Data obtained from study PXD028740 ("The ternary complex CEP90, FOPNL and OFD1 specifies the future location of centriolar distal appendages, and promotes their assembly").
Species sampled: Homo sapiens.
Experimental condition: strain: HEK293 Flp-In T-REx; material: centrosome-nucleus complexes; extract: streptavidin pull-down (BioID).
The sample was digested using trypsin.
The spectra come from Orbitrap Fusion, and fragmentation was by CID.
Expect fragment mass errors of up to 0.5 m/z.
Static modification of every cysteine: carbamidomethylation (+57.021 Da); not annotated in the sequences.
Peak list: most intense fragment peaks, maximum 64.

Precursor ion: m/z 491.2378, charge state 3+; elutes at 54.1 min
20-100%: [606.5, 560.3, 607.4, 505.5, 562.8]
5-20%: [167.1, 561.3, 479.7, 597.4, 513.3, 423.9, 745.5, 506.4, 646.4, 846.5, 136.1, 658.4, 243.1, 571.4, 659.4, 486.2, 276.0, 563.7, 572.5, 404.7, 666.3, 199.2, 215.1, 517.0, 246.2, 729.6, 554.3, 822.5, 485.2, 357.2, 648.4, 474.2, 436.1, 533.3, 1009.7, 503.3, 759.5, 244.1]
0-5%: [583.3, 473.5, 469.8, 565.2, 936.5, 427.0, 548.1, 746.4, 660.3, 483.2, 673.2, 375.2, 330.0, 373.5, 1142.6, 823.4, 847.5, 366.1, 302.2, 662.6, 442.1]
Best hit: EMSDYSLLKEEK, probability 0.99
Modifications: none
Elemental formula: C63H102N14O24S
Theoretical neutral mass: 1470.6912 Da
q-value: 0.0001
From protein: Centriole and centriolar satellite protein OFD1 (OFD1, O75665)
Residues: 433-444
Organism: Homo sapiens
Stretches of unproven order: E1-M2, K9-E10, E11-K12
Marked peaks:
imm. Y	136.1
b2-18	243.1
y2	276.0
b3-18	330.0
b6^2	357.2
y7^2	423.9
y8^2	505.5
y4	533.3
y9^2	562.8
y10-18^2	597.4
y10^2	606.5
y5	646.4
y6	759.5
y7	846.5
y7 isotope	847.5
y8	1009.7